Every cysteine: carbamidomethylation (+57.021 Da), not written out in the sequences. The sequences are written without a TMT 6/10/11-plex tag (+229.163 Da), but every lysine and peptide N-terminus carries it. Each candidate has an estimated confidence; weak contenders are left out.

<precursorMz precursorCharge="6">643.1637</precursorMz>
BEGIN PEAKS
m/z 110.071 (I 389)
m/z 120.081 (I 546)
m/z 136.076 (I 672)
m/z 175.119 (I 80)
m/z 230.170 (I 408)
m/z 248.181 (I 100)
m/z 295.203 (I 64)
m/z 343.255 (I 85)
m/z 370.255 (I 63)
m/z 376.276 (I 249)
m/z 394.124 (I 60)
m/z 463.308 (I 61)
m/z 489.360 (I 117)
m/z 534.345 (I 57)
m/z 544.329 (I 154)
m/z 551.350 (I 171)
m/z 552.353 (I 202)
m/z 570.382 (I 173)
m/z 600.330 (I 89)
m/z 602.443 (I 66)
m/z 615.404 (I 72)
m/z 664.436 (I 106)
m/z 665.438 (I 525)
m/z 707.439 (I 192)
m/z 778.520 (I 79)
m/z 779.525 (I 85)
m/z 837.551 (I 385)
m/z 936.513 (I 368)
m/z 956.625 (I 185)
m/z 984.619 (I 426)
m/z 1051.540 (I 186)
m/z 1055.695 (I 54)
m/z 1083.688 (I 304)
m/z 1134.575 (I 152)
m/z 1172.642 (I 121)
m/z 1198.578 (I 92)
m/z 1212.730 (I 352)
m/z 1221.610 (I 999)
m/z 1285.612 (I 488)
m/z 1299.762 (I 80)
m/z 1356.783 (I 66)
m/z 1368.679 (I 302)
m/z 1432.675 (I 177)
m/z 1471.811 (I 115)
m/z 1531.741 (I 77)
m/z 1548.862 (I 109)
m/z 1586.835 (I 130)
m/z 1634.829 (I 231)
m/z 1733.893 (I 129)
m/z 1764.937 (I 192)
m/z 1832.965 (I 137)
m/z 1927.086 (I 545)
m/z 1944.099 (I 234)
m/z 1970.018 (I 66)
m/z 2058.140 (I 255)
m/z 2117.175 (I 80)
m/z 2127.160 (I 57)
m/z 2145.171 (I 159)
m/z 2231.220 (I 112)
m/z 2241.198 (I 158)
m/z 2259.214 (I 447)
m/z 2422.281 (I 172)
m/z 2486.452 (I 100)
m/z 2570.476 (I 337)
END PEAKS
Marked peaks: 1221.610 y9-CH4SO, 136.076 immonium Y, 120.081 immonium F, 1927.086 b13-NH3, 1285.612 y9, 2259.214 b16, 984.619 b6, 230.170 cleaved tag, 837.551 b5, 936.513 y6, 1212.730 b8, 1083.688 b7, 1368.679 y10-CH4SO, 2058.140 b14, 1944.099 b13, 1051.540 y7, 956.625 a6, 1432.675 y10, 2422.281 b17, 2145.171 b15, 2241.198 b16-H2O, 544.329 internal EGK, 1134.575 y8-CH4SO, 1586.835 b12, 1471.811 b11, 2231.220 a16, 1198.578 y8, 2117.175 a15, 175.119 y1, 1299.762 b9, 1531.741 y11-CH4SO, 1356.783 b10, 295.203 y3++, 2127.160 b15-H2O, 1055.695 a7
Proposed peptide: RPIIQFVESGDDKNSNYFSM(+15.99)DSMEGKR (confidence 0.98)
PTMs: oxidation on M20 | Molecular formula: C158[13C]12H268N41[15N]3O53S2 | Calculated monoisotopic mass: 3852.9383 Da | Mass error: +0.1 ppm | Intensity explained: 68% | Source protein: Tripartite motif-containing protein 29 (TRIM29, Q14134) | Position in protein: 77-103 | Organism: Homo sapiens | Observed mass: 3852.939 Da | Order taken from the database: R1-Q5, S22-E24, G25-K26

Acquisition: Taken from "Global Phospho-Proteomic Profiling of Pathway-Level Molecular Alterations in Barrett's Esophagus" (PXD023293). The sample derives from Homo sapiens. Protease used: trypsin. Recorded on Q Exactive HF-X. Peaks come from MaxQuant's processed lists, in which most multiply charged fragments are given as 1+.